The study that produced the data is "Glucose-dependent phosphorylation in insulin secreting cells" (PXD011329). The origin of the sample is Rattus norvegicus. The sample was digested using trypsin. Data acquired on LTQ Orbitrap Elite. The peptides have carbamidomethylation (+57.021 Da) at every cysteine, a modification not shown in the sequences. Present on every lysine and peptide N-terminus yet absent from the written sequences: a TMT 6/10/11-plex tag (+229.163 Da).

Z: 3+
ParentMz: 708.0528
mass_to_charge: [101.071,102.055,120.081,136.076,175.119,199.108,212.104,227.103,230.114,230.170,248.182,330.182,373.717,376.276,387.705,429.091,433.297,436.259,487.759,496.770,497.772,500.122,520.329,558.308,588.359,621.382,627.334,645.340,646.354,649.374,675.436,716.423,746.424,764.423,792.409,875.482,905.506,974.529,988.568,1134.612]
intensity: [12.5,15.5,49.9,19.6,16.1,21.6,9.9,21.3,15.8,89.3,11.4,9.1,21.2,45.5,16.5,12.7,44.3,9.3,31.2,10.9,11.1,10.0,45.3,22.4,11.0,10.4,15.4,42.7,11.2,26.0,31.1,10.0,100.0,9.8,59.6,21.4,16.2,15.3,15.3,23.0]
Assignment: EAQSFISAAIEPESGK - near certain
PTMs: only the fixed ones | Precursor error: +0.3 ppm | Backbone bonds with an ion: 9 of 15 | Protein's organism: Rattus norvegicus | Order not shown by the fragments: E1-Q3, I6-A9, I10-E11
Marked peaks: 746.424 is y_5, 230.170 is cleaved tag, 792.409 is b_5, 120.081 is Imm-F, 376.276 is y_1, 520.329 is y_3, 433.297 is y_2, 645.340 is b_4, 649.374 is y_4, 1134.612 is b_9, 558.308 is b_3, 199.108 is int. EP-CO, 227.103 is int. EP, 373.717 is y_5++, 230.114 is int. SAA, 102.055 is Imm-E, 627.334 is b_4-H2O, 101.071 is Imm-Q, 212.104 is int. SAA-H2O